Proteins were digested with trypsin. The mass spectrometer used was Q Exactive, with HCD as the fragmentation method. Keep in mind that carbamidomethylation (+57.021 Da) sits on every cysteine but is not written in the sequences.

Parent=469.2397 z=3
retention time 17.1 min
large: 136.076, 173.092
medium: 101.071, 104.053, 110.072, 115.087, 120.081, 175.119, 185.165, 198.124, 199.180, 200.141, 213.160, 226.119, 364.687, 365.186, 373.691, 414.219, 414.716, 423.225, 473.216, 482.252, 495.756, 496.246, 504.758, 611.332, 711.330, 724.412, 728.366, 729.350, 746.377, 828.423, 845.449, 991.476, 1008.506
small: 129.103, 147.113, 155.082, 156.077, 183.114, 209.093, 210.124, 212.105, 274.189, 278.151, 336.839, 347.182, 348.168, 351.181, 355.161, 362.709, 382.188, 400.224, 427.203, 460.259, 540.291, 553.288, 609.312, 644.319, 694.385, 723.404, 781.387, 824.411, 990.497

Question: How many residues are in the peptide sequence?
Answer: 12 residues long.

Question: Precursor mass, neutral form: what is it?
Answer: 1404.697 Da, i.e. (m/z − 1.00728) × 3.

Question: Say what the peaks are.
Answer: a1 101.071, Imm-H 110.072, Imm-F 120.081, Imm-Y 136.076, y2-H2O 155.082, y2 173.092, int(PQ-CO) 198.124, a2 200.141, b2-H2O 210.124, int(PQ) 226.119, b3-H2O 347.182, b3-NH3 348.168, b6-H2O++ 364.687, b6++ 373.691, int(HPF) 382.188, b7-H2O++ 414.219, b7-NH3++ 414.716, b7++ 423.225, b8-H2O++ 495.756, b8-NH3++ 496.246, b8++ 504.758, b9++ 553.288, b5 609.312, int(PFHVY) 644.319, b6-H2O 728.366, b6-NH3 729.350, b6 746.377, b7-NH3 828.423, b7 845.449, b8-H2O 990.497, b8-NH3 991.476, b8 1008.506

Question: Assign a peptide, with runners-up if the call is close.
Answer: QVHPFHVYPQPG [very high]

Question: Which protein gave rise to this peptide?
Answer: BAG family molecular chaperone regulator 3 (BAG3, O95817), residues 107 to 118.

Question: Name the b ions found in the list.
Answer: b5, b6, b7, b8 and b9.